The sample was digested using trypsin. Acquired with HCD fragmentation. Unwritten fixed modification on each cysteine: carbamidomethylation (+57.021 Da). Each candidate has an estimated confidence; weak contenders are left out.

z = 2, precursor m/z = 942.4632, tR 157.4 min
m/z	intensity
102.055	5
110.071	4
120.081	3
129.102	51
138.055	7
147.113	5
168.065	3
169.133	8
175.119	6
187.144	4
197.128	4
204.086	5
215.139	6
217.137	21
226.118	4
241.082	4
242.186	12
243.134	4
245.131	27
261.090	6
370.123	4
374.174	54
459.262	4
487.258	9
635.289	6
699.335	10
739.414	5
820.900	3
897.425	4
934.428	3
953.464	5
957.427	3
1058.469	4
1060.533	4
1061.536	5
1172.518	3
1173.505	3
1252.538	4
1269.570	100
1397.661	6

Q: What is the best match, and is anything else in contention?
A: LMELKPNTCYCLSVR (99%)

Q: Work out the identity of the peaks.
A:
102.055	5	imm. E
110.071	4	unassigned
120.081	3	unassigned
129.102	51	unassigned
138.055	7	unassigned
147.113	5	unassigned
168.065	3	unassigned
169.133	8	unassigned
175.119	6	y1
187.144	4	unassigned
197.128	4	unassigned
204.086	5	unassigned
215.139	6	internal-EL-CO
217.137	21	a2
226.118	4	unassigned
241.082	4	unassigned
242.186	12	internal-LK
243.134	4	internal-EL
245.131	27	b2
261.090	6	internal-ME
370.123	4	unassigned
374.174	54	b3
459.262	4	a4
487.258	9	b4
635.289	6	y10^2
699.335	10	y11^2
739.414	5	unassigned
820.900	3	unassigned
897.425	4	unassigned
934.428	3	unassigned
953.464	5	unassigned
957.427	3	y7
1058.469	4	y8
1060.533	4	unassigned
1061.536	5	unassigned
1172.518	3	y9
1173.505	3	unassigned
1252.538	4	y10-NH3
1269.570	100	y10
1397.661	6	y11